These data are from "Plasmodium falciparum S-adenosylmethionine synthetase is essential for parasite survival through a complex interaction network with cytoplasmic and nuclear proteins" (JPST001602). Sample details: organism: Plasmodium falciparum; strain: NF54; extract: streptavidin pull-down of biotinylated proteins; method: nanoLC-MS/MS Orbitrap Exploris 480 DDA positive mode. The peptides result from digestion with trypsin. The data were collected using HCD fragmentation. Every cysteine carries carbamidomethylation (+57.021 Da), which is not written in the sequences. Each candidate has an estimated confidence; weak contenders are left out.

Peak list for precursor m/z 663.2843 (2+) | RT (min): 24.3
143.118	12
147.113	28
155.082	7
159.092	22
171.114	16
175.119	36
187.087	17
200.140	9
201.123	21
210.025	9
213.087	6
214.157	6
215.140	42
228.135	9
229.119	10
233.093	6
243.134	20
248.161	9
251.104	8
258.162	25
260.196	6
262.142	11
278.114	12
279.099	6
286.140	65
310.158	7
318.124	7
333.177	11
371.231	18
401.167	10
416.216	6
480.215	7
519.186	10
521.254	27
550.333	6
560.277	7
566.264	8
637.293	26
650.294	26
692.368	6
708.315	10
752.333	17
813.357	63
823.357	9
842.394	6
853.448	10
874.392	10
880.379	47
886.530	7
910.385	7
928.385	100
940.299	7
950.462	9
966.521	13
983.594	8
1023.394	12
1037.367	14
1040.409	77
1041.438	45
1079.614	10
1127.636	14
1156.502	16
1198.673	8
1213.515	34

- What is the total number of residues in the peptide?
  It has 11 residues.

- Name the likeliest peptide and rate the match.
  VWCGADAEFDR
Confidence: almost certain, 99%
Lower-ranked matches: none

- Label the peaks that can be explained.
  159.092 W immonium, 175.119 y1, 258.162 a2, 637.293 y5, 823.357 y7, 880.379 y8, 1040.409 y9
Probably co-isolated: LGDIDYESVCR, 2+, precursor 663.81. Ions: 171.114 b2, 286.140 b3, 650.294 y5, 813.357 y6, 928.385 y7, 1213.515 y10